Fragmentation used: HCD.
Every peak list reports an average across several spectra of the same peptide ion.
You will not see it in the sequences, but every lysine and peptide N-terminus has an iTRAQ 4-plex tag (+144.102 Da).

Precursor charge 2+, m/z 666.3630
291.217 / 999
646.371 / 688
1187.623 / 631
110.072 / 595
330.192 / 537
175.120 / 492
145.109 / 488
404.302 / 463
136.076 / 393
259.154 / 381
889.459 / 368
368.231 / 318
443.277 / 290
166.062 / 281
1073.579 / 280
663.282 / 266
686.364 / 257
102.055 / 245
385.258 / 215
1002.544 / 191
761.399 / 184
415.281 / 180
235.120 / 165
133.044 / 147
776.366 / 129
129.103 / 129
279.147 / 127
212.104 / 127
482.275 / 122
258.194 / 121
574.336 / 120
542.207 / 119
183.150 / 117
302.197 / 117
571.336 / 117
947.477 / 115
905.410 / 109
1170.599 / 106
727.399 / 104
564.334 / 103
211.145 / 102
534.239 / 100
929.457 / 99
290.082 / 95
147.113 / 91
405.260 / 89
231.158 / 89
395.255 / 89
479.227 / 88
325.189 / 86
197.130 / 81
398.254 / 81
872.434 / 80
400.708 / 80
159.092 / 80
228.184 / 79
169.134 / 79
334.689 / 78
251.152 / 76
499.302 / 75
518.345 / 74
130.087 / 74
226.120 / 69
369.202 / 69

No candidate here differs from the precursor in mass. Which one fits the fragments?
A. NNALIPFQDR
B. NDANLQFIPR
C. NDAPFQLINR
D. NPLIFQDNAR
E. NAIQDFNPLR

(E)
The matched b and y ions number 3 for A, 5 for B, 3 for C, 3 for D and 14 for E.

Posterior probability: 99%
Fragment matches: y1 +R = 175.120 | y3 +PL = 385.258 | y4 +N = 499.302 | y5 +F = 646.371 | y6 +D = 761.399 | y7 +Q = 889.459 | y8 +I = 1002.544 | y9 +A = 1073.579 | b1 +N = 259.154 | b2 +A = 330.192 | b3 +I = 443.277 | b4 +Q = 571.336 | b5 +D = 686.364 | b7 +FN = 947.477 | y3-17 = 368.231 | y4-17 = 482.275 | y7-17 = 872.434 | a1 = 231.158 | a2 = 302.197 | a3 = 415.281 | int(PL-28) = 183.150 | int(PL) = 211.145 | int(NP) = 212.104 | int(NPL) = 325.189 | cleaved tag = 145.109